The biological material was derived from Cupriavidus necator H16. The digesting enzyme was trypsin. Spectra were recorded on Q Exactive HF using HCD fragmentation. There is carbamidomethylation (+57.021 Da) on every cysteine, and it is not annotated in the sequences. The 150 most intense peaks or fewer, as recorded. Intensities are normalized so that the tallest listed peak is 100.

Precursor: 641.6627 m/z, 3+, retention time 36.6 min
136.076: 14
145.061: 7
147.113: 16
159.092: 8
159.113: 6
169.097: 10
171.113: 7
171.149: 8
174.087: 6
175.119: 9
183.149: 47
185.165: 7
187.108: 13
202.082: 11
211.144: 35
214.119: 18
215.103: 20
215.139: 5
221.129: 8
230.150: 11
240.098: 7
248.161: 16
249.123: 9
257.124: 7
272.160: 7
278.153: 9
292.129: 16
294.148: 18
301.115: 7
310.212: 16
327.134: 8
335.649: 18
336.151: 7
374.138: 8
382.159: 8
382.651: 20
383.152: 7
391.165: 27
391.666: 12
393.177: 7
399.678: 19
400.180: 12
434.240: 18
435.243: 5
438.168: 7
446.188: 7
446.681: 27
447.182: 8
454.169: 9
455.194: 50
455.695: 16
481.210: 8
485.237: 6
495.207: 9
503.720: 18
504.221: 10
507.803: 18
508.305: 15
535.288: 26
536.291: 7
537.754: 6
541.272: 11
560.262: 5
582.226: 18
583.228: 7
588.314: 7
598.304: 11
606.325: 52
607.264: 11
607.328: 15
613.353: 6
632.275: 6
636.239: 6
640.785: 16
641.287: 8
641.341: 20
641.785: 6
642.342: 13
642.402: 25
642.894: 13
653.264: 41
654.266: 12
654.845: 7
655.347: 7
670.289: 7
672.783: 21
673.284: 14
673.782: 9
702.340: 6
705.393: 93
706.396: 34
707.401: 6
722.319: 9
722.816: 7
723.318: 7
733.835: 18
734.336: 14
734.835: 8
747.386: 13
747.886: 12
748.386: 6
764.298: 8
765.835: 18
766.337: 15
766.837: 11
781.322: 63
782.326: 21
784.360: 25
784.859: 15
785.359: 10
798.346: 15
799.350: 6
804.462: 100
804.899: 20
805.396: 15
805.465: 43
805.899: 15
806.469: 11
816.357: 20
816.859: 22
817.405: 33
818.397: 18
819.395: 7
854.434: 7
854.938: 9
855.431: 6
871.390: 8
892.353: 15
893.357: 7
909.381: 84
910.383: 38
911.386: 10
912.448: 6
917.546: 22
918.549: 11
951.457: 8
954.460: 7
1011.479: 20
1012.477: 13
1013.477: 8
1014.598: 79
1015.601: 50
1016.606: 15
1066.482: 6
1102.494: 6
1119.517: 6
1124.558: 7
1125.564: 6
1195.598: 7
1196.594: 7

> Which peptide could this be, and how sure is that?
NSDHQAQQPLVVATWTK
P(correct): 99%

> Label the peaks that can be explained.
804.462 y7, 705.393 y6, 909.381 b8, 1014.598 y9, 781.322 b7, 606.325 y5, 455.194 b8(2+), 1015.601 y9 M+1, 183.149 int. PL-CO, 805.465 y7 M+1, 653.264 b6, 910.383 b8 M+1, 211.144 int. PL, 706.396 y6 M+1, 391.165 b7(2+), 446.681 b8-NH3(2+), 535.288 y4, 917.546 y8, 782.326 b7 M+1, 382.651 b7-NH3(2+), 503.720 b9(2+), 507.803 y9(2+), 434.240 y3, 582.226 b5, 147.113 y1, 455.695 b8(2+) M+1, 248.161 y2, 310.212 int. PLV, 607.328 y5 M+1, 1016.606 y9 M+2, 892.353 b8-NH3, 508.305 y9(2+) M+1, 654.266 b6 M+1, 391.666 b7(2+) M+1, 230.150 y2-H2O, 918.549 y8 M+1, 202.082 b2, 806.469 y7 M+2, 911.386 b8 M+2, 504.221 b9(2+) M+1, 495.207 b9-NH3(2+), 454.169 b4, 159.092 W immonium, 447.182 b8-NH3(2+) M+1, 764.298 b7-NH3, 382.159 b7-H2O(2+), 327.134 b6(2+), 583.228 b5 M+1, 383.152 b7-NH3(2+) M+1, 893.357 b8-NH3 M+1, 171.113 int. VA, 536.291 y4 M+1, 272.160 int. VAT, 257.124 int. QQ, 588.314 y5-H2O, 446.188 b8-H2O(2+), 174.087 a2, 1119.517 b10, 707.401 y6 M+2, 636.239 b6-NH3, 1102.494 b10-NH3, 560.262 b10(2+), 435.243 y3 M+1
Probably mixed in: SGFTSVMM[+15.9949]DGSLREDM[+15.9949]K [z=3] - 145.061 b2, 292.129 b3, 294.148 y2, 393.177 b4, 951.457 y8, 1066.482 y9